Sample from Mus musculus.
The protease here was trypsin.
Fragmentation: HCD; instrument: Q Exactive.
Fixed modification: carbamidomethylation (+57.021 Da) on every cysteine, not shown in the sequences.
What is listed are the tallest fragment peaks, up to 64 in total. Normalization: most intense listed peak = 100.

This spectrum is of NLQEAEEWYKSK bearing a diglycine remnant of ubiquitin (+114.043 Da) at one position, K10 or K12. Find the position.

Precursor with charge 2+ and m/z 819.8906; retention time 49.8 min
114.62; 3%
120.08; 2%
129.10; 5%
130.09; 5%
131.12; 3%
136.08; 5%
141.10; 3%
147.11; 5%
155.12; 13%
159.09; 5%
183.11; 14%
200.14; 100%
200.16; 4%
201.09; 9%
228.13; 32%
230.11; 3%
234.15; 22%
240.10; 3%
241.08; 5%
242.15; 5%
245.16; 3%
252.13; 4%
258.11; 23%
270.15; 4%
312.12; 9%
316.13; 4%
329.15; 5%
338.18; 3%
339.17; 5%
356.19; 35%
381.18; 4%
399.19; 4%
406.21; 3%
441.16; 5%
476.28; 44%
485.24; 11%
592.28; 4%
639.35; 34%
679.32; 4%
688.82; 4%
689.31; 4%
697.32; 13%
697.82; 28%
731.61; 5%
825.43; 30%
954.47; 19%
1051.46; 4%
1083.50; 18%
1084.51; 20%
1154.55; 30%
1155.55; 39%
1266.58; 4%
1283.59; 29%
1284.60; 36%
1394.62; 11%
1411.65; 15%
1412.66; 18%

The modification is located at K10, i.e. NLQEAEEWYK(gg)SK. Ion(s) y(1) at 147.11 and y(2) at 234.15: match for K10, no match for K12.

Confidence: 99%
Fragment matches: 129.10 is y(1)-H2O | 130.09 is y(1)-NH3 | 136.08 is imm. Y | 147.11 is y(1) | 159.09 is imm. W | 200.14 is a(2) | 201.09 is int EA | 228.13 is b(2) | 230.11 is int QE-CO | 234.15 is y(2) | 240.10 is int QE-H2O | 242.15 is int LQ | 258.11 is int QE | 316.13 is int EW | 329.15 is int QEA | 338.18 is b(3)-H2O | 339.17 is b(3)-NH3 | 356.19 is b(3) | 406.21 is int YK(gg) | 476.28 is y(3) | 485.24 is b(4) | 639.35 is y(4) | 679.32 is int WYK(gg)S | 697.32 is y(10)-H2O 2+ | 697.82 is y(10)-NH3 2+ | 825.43 is y(5) | 954.47 is y(6) | 1083.50 is y(7) | 1084.51 is y(7) isotope | 1154.55 is y(8) | 1155.55 is y(8) isotope | 1283.59 is y(9) | 1284.60 is y(9) isotope | 1394.62 is y(10)-NH3 | 1411.65 is y(10) | 1412.66 is y(10) isotope